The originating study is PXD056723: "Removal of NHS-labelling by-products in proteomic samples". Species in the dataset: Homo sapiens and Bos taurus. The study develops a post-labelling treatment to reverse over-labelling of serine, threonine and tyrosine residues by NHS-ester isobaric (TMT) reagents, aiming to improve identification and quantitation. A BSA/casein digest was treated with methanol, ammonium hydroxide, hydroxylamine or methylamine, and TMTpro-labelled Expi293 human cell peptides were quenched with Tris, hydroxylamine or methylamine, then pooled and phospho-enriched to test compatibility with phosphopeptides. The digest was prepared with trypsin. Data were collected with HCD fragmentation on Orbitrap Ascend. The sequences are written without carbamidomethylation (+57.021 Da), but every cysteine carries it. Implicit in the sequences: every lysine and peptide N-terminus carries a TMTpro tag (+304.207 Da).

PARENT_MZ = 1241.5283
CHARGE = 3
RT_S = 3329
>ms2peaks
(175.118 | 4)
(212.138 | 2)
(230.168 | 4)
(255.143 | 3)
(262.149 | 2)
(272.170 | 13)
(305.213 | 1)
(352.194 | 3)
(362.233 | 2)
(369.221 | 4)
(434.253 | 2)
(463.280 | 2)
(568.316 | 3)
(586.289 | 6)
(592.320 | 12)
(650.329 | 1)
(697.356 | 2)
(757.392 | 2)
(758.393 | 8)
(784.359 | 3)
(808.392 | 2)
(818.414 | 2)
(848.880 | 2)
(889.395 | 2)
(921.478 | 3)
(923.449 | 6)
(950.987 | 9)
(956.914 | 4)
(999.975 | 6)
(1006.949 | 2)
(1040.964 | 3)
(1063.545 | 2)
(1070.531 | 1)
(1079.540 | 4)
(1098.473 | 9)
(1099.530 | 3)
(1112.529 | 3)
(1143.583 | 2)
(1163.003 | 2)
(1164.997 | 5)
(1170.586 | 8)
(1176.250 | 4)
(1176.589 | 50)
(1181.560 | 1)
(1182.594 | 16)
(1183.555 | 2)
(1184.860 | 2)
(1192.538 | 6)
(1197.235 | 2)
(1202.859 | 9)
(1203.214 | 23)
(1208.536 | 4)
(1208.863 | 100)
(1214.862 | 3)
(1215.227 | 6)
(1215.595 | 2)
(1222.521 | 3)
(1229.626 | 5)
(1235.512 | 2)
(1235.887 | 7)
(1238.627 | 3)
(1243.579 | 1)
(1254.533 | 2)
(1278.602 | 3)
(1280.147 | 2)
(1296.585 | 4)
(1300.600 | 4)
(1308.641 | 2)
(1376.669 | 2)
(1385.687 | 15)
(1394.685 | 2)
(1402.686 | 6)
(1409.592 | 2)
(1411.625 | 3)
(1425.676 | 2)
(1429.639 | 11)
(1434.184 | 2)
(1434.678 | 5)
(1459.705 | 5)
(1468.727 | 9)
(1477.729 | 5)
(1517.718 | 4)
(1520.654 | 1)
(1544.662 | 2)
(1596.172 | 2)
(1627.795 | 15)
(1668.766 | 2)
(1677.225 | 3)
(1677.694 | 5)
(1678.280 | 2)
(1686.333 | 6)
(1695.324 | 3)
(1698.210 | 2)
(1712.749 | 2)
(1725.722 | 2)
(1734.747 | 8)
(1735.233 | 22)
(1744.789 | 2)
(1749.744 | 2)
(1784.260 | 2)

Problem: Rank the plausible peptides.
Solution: ESESALMEDRDESEVS(+79.97)DEGGSPISSEGQEPR
Match confidence: 95%

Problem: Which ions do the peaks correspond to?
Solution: 175.12 y1 | 272.17 y2 | 586.29 y5 | 889.40 y8 | 1099.53 y10 | 1243.58 y12 | 1300.60 y13 | 1429.64 y14 | 1544.66 y15 | 434.25 b1 | 650.33 b3 | 808.39 b5 | 921.48 b6 | 1181.56 b8 | 1296.59 b9 | 784.36 b11^2 | 848.88 b12^2 | 956.91 b14^2 | 255.14 y2-NH3 | 1411.63 y14-H2O | 1712.75 y17-H3PO4 | 1165.00 y22-H3PO4^2 | 1222.52 y23-H3PO4^2 | 1596.17 y30-H3PO4^2 | 1434.68 b10-H2O | 1040.96 b16-H3PO4^2 | 1098.47 b17-H3PO4^2 | 1163.00 b18-H3PO4^2 | 1677.23 b29-H3PO4^2 | 1725.72 b30-H3PO4^2 | 1208.86 precursor-H3PO4^3 | 1235.51 precursor-H2O^3 | 305.21 intact tag

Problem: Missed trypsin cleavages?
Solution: Cleavage did not occur after R10; the total is 1.

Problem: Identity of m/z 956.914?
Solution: The ion b14^2 gives the peak at m/z 956.914; it corresponds to the first 14 residues (ESESALMEDRDESE), charge 2+.

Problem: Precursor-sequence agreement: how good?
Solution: m/z (calc) = 1241.5322; error = -3.1 ppm.